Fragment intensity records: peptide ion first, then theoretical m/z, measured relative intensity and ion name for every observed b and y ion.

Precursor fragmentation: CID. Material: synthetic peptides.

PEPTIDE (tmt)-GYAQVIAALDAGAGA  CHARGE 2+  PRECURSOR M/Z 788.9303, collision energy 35
<346.172, 1.4> y5
<461.199, 4.1> y6
<574.283, 4.1> y7
<645.320, 4.1> y8
<716.357, 100.0> y9
<748.419, 5.4> b5
<829.441, 2.7> y10
<861.503, 9.5> b6
<932.540, 5.4> b7
<1003.577, 9.5> b8
<1116.661, 12.2> b9
<1231.688, 5.4> b10
<1302.725, 4.1> b11

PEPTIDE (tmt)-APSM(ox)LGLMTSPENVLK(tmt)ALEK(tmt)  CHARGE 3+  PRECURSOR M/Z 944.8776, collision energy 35
<301.207, 22.2> b1
<376.276, 22.2> y1
<505.318, 11.1> y2
<618.402, 11.1> y3
<686.950, 22.2> y8++
<689.440, 33.3> y4
<799.998, 55.6> y10++
<843.514, 33.3> y11++
<915.517, 11.1> b7
<959.558, 33.3> y13++
<1016.100, 11.1> y14++
<1044.611, 33.3> y15++
<1046.558, 22.2> b8
<1072.597, 11.1> b16++
<1101.153, 22.2> y16++
<1108.115, 11.1> b17++
<1159.781, 11.1> y6
<1164.657, 11.1> b18++
<1234.637, 100.0> b10
<1266.713, 44.4> y19++
<1598.988, 11.1> y10

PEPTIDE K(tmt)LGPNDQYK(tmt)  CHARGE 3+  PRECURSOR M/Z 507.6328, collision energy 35
<313.215, 6.0> b4++
<334.202, 7.0> y3++
<370.237, 13.0> b5++
<376.276, 100.0> y1
<391.716, 8.0> y4++
<427.750, 38.0> b6++
<448.737, 3.0> y5++
<471.349, 39.0> b2
<491.780, 67.0> b7++
<497.264, 39.0> y6++
<525.775, 45.0> y7++
<528.371, 24.0> b3
<539.339, 94.0> y2
<573.311, 100.0> b8++
<582.317, 17.0> y8++
<625.423, 1.0> b4
<667.398, 15.0> y3
<739.466, 8.0> b5
<782.425, 7.0> y4
<854.493, 5.0> b6
<896.468, 1.0> y5

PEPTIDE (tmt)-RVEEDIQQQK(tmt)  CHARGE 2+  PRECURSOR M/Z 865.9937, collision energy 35
<376.276, 34.5> y1
<386.271, 12.7> b1
<485.340, 14.6> b2
<486.272, 3.6> b6++
<504.334, 30.9> y2
<550.301, 5.5> b7++
<559.306, 5.5> y7++
<614.382, 56.3> b3
<623.827, 3.6> y8++
<632.393, 32.7> y3
<673.362, 10.9> y9++
<678.359, 7.3> b9++
<743.425, 72.7> b4
<760.451, 58.2> y4
<858.452, 100.0> b5
<873.536, 96.4> y5
<971.536, 21.8> b6
<988.562, 38.2> y6
<1099.594, 32.7> b7
<1117.605, 41.8> y7
<1227.653, 10.9> b8
<1246.648, 14.6> y8
<1345.716, 20.0> y9
<1355.712, 29.1> b9

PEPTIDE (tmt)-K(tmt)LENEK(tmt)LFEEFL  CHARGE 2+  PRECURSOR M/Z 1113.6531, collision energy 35
<587.428, 13.0> b1
<684.324, 2.0> y5
<700.512, 6.0> b2
<715.453, 26.0> b6++
<771.995, 31.0> b7++
<797.408, 2.0> y6
<829.555, 14.0> b3
<845.529, 31.0> b8++
<910.050, 100.0> b9++
<943.598, 7.0> b4
<974.572, 90.0> b10++
<1048.106, 49.0> b11++
<1072.640, 14.0> b5
<1154.666, 11.0> y7
<1283.708, 3.0> y8
<1397.751, 9.0> y9
<1429.898, 3.0> b6
<1526.794, 3.0> y10
<1542.982, 2.0> b7
<1639.878, 8.0> y11
<1690.051, 1.0> b8

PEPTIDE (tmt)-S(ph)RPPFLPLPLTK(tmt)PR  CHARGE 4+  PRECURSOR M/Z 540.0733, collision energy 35
<175.119, 4.0> y1
<244.164, 3.0> y4+++
<272.172, 7.0> y2
<277.138, 9.0> b2++
<314.210, 2.0> y6+++
<315.218, 2.0> y3++
<325.665, 4.0> b3++
<351.904, 2.0> y7+++
<365.742, 8.0> y4++
<374.191, 1.0> b4++
<384.255, 7.0> y8+++
<397.169, 4.0> b1
<422.284, 3.0> y5++
<447.725, 8.0> b5++
<470.811, 49.0> y6++
<503.324, 13.0> y11+++
<504.267, 22.0> b6++
<527.353, 12.0> y7++
<553.270, 8.0> b2
<575.879, 100.0> y8++
<587.708, 17.0> y13+++
<609.336, 24.0> b8++
<629.430, 31.0> y3
<632.421, 28.0> y9++
<650.322, 2.0> b3
<657.862, 1.0> b9++
<661.725, 9.0> b13+++
<705.955, 9.0> y10++
<714.404, 3.0> b10++
<730.477, 4.0> y4
<747.375, 1.0> b4
<754.482, 12.0> y11++
<764.928, 2.0> b11++
<803.008, 43.0> y12++
<940.614, 6.0> y6
<1007.528, 2.0> b6
<1150.751, 2.0> y8

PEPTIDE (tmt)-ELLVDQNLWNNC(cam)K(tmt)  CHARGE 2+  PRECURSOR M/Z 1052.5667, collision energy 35
<359.213, 16.0> b1
<376.276, 4.0> y1
<472.297, 29.0> b2
<536.306, 9.0> y2
<585.381, 42.0> b3
<650.349, 13.0> y3
<684.449, 29.0> b4
<764.392, 27.0> y4
<799.476, 100.0> b5
<816.922, 3.0> y11++
<927.535, 15.0> b6
<950.472, 38.0> y5
<1041.578, 4.0> b7
<1063.556, 14.0> y6
<1154.662, 27.0> b8
<1177.599, 19.0> y7
<1305.657, 60.0> y8
<1340.741, 11.0> b9
<1420.684, 38.0> y9
<1454.784, 7.0> b10
<1519.752, 21.0> y10
<1568.827, 4.0> b11
<1632.837, 10.0> y11
<1728.858, 4.0> b12
<1745.921, 7.0> y12